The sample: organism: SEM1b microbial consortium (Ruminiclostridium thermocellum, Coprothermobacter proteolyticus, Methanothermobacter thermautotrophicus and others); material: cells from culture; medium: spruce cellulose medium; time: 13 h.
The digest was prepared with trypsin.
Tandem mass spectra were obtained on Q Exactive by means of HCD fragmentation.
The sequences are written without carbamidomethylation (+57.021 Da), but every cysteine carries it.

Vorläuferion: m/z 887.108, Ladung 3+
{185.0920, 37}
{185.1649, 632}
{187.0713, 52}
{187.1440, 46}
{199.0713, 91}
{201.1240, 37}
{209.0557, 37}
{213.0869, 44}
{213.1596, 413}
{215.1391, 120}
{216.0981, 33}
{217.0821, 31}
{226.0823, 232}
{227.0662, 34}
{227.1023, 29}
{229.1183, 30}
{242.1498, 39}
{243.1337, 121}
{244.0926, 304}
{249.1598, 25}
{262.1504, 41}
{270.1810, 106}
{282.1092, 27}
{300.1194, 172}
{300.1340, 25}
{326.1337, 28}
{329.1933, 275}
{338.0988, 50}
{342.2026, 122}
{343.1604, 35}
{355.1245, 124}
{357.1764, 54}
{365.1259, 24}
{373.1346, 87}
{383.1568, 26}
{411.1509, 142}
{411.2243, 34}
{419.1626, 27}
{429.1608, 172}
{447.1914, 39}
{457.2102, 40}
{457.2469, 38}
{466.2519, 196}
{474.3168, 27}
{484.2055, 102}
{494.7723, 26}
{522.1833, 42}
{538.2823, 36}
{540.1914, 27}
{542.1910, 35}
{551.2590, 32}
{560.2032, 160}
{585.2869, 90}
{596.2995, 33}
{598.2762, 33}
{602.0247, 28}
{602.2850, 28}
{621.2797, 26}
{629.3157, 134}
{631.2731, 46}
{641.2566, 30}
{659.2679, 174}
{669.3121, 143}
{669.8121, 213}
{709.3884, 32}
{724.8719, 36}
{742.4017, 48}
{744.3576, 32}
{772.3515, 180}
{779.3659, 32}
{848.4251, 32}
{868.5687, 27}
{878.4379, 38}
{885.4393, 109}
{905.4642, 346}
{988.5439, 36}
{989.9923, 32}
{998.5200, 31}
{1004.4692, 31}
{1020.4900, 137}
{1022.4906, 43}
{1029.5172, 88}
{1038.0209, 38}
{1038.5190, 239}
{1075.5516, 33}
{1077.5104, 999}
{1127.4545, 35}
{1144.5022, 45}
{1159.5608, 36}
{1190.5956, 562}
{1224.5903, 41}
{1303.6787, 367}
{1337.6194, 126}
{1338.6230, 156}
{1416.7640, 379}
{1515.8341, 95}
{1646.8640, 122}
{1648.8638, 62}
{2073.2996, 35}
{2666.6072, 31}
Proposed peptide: VLENEPDSEMVLLLGDYLYHGPR (99%)
Formula: C119H183N29O38S
Calculated monoisotopic mass: 2658.3000 Da
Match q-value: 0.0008
From protein: Phosphoesterase (COPRO5265_0594, B5Y851)
Residues: 19-41
Species: Coprothermobacter proteolyticus
Residues whose order the peaks leave open: V1-L2, N4-E5, P6-E9, G21-R23
Assignments:
- y(9), 1077.5104
- a(2), 185.1649
- y(10), 1190.5956
- b(2), 213.1596
- y(12), 1416.7640
- y(11), 1303.6787
- y(7), 905.4642
- int. EN, 244.0926
- y(3), 329.1933
- int. EN-18, 226.0823
- y(4), 466.2519
- int. PDSEMV, 659.2679
- int. PDS, 300.1194
- int. EPDS, 429.1608
- int. PDSEM, 560.2032
- b(12)-18, 1338.6230
- y(8), 1020.4900
- y(5), 629.3157
- int. ENE-18, 355.1245
- b(3), 342.2026
- y(14), 1646.8640
- int. LE, 243.1337
- int. LE-28, 215.1391
- y(13), 1515.8341
- int. SE-18, 199.0713
- b(5), 585.2869
- int. ENE, 373.1346
- int. LEN, 357.1764
- y(6), 742.4017
- int. PD, 213.0869
- int. SEMV, 447.1914
- y(18)^2, 1038.0209
- int. PD-28, 185.0920
- y(20)^2, 1159.5608
- b(10)-17, 1127.4545
- int. EN-28, 216.0981
- int. SE, 217.0821
- int. EP, 227.1023
- int. PDS-18, 282.1092